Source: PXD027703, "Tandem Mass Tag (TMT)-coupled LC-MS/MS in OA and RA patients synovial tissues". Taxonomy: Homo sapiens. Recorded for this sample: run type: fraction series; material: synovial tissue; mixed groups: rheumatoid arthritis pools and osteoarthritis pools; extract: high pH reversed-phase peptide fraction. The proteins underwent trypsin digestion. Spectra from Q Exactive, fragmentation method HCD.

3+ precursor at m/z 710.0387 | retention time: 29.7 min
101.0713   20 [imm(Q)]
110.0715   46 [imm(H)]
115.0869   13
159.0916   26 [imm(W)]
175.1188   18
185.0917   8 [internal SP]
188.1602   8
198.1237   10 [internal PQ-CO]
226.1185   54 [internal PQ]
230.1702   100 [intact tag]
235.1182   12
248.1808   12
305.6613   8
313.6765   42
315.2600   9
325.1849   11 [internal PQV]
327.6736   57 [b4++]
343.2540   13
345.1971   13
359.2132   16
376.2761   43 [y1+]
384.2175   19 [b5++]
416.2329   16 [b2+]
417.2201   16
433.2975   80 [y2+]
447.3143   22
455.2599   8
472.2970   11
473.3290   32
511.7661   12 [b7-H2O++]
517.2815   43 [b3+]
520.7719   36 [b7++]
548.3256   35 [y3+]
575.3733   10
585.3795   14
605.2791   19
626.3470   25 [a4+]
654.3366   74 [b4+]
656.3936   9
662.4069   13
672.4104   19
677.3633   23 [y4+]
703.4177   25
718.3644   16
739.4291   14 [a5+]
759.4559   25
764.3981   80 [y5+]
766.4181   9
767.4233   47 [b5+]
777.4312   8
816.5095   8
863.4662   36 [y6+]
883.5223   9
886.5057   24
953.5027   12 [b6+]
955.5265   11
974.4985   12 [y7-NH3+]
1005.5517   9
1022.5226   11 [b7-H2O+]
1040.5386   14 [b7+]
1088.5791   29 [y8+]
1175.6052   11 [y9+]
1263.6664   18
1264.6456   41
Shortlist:
  [TMT6plex]-GETHLWSPQVSEDGK[TMT6plex] (prob. 99%)
Modified residues: a TMT 6/10/11-plex tag on the N-terminus and a TMT 6/10/11-plex tag on K15
Molecular formula: C88[13C]8H148N22[15N]2O30
Calculated monoisotopic mass: 2127.1002 Da
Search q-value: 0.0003
Taxon: Homo sapiens
Observed mass: 2127.094 Da
Residues whose order the peaks leave open: G1-E2, P8-Q9